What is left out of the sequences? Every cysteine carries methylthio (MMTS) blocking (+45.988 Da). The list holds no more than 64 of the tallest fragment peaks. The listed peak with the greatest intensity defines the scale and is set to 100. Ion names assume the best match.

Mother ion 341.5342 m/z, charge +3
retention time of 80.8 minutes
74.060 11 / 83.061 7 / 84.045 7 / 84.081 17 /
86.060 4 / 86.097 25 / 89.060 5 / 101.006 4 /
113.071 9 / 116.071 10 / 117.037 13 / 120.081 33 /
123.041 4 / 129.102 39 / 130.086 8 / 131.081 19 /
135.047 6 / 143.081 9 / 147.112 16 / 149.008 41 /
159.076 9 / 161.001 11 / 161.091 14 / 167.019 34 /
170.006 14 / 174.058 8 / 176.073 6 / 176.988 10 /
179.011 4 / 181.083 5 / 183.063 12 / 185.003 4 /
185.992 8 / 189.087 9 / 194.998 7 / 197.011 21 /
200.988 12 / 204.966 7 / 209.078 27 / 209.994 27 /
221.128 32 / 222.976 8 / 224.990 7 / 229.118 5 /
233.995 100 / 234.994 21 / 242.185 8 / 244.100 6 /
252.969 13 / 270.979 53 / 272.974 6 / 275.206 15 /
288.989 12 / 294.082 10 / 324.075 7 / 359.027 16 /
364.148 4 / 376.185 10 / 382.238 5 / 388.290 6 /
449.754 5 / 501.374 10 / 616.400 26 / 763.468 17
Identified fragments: y1 (147.112); y1²⁺ (74.060); y2 (275.206); y3 (388.290); y4 (501.374); y5 (616.400); y6 (763.468); y6²⁺ (382.238); b2 (159.076); y1-H2O (129.102); y1-NH3 (130.086); a2 (131.081); internal TFD (364.148); internal FDL (376.185); immonium K-NH3 (84.081); immonium L/I (86.097); immonium F (120.081)
Top candidate: ASTFDLLKK (99%)
Mass error: -0.0 ppm; Bonds covered: 7 of 8; Protein: Chitin synthase 3 (CHS3, P29465); Species: Saccharomyces cerevisiae; Stretches of unproven order: A1-S2

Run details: The material is from Saccharomyces cerevisiae. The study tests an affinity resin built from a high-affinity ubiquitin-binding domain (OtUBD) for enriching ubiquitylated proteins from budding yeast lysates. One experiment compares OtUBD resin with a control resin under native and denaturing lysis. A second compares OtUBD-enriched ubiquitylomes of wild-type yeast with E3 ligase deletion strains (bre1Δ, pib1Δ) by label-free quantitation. Experimental condition: material: whole cell lysate, affinity pulldown eluate; medium: YPD; time: mid-exponential phase. Digestion enzyme: trypsin. Instrument = Q Exactive.